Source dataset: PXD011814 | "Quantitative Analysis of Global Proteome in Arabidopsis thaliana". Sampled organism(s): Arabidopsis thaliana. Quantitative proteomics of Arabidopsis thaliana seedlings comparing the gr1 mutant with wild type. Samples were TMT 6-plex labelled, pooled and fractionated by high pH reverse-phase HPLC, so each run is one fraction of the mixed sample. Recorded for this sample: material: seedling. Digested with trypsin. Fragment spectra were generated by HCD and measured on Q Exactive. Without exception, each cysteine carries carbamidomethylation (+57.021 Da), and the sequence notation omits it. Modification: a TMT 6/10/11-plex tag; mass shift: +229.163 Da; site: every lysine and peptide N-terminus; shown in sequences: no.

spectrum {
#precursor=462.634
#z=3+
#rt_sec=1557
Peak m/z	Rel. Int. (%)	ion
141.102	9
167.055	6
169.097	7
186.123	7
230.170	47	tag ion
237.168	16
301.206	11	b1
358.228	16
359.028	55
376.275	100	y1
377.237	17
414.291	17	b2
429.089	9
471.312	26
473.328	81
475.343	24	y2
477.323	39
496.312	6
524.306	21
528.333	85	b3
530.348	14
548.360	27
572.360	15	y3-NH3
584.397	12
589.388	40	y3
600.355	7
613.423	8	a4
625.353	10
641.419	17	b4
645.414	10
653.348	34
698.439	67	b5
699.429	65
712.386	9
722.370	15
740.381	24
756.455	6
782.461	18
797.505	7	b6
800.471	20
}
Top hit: ALNLGVNVK 99%
Explained intensity: 43% | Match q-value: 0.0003 | Neutral mass: 1384.880 Da
Likely co-fragmented peptide: FFESPATK/3 at m/z 462.27, with y2 at 477.323; b2 at 524.306; y3 at 548.360; y4 at 645.414; b3 at 653.348; b4 at 740.381